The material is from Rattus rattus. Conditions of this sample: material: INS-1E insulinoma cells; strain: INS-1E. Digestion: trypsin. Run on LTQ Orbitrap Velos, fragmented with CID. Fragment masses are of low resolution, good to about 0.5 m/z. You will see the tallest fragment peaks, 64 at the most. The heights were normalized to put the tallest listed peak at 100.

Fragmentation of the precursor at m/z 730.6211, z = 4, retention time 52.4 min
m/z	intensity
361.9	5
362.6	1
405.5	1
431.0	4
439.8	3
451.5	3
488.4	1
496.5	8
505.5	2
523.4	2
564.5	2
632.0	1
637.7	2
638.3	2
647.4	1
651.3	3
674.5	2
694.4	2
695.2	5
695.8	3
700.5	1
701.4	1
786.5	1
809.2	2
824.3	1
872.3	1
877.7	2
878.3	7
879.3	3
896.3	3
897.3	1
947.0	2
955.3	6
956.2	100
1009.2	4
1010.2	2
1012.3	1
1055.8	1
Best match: [+304.2054]-W[+31.9898]QASSLPADDLC[+57.0215]TENAIM[+15.9949]LK[+304.2054]
Confidence in the match: 75%
Could also be: [+304.2054]-W[+31.9898]QASSLP[+15.9949]ADDLC[+57.0215]TENAIMLK[+304.2054] (prob. 15%)
Too few site-determining ions to place the modification firmly.
Observed mass: 2918.455 Da
Fragment annotation for the first candidate:
- y14^2 or b14^2, 956.2
- b10-H2O^2, 695.2
- b5, 896.3
- b2, 651.3
- y2, 564.5
- b1, 523.4
- b5+i, 897.3